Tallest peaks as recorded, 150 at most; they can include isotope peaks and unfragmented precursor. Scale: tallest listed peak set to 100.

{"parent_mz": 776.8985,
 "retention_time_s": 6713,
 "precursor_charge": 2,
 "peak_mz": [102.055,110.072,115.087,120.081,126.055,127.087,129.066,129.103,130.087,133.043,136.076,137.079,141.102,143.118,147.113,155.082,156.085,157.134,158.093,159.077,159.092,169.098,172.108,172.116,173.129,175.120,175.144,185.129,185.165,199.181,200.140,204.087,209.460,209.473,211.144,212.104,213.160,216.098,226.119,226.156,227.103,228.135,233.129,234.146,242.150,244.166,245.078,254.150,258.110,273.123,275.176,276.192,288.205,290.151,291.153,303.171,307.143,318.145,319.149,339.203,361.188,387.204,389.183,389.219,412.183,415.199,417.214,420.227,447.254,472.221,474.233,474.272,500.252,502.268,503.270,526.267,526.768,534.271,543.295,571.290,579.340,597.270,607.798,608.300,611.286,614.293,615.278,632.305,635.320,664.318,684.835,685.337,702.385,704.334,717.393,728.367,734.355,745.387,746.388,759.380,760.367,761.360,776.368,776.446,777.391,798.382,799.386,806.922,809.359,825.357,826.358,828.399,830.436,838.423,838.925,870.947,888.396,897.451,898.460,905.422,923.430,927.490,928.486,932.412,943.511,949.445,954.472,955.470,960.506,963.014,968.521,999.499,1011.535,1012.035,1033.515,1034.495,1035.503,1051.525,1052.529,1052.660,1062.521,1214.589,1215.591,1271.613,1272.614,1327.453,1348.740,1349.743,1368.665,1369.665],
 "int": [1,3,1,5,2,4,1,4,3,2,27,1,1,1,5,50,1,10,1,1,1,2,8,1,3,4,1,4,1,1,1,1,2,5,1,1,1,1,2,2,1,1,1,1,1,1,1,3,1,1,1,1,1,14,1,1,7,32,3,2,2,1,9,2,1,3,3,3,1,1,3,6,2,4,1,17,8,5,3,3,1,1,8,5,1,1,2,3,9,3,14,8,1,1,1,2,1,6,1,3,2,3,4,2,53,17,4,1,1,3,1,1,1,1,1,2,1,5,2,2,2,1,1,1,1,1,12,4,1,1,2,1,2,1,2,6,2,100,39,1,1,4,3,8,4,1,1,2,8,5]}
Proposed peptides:
  ALPGYPGVYTNLC[Carbamidomethyl]K, probability 99%
Chemical formula: C71H109N17O20S
Calculated mass: 1551.7756 Da
Precursor mass error: +4.4 ppm
Explained intensity: 69%
Bond coverage: 12 of 13
Organism: Homo sapiens
Annotation: PG-CO internal 127.09 | y1-H2O 129.10 | y1-NH3 130.09 | imm(C(cam)) 133.04 | imm(Y) 136.08 | imm(Y)+i 137.08 | y1 147.11 | PG internal 155.08 | PG internal+i 156.09 | a2 157.13 | b2 185.13 | NL-CO internal 200.14 | LP internal 211.14 | TN internal 216.10 | NL internal 228.14 | PGV internal 254.15 | y2 307.14 | PGY internal 318.15 | PGY internal+i 319.15 | b4 339.20 | PGYP internal 415.20 | YPGV internal 417.21 | y3 420.23 | PGYPG internal 472.22 | a5 474.27 | b5 502.27 | b5+i 503.27 | y9²⁺ 526.27 | y9²⁺+i 526.77 | y4 534.27 | PGYPGV internal 571.29 | y10²⁺ 607.80 | y10²⁺+i 608.30 | PGVYTN internal 632.31 | y5 635.32 | y12²⁺ 684.84 | y12²⁺+i 685.34 | y6 798.38 | y6+i 799.39 | y7 897.45 | y7+i 898.46 | y8 954.47 | y8+i 955.47 | y9-H2O 1033.52 | y9-NH3 1034.50 | y9-NH3+i 1035.50 | y9 1051.53 | y9+i 1052.53 | y10 1214.59 | y10+i 1215.59 | y11 1271.61 | y11+i 1272.61 | y12 1368.67 | y12+i 1369.67

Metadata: Sample: Homo sapiens. Experimental condition: material: stimulated saliva; extract: LysC and trypsin digest; method: nano-LC C18 reversed phase, Q Exactive HF, top12 DDA HCD. Dissociation method: HCD.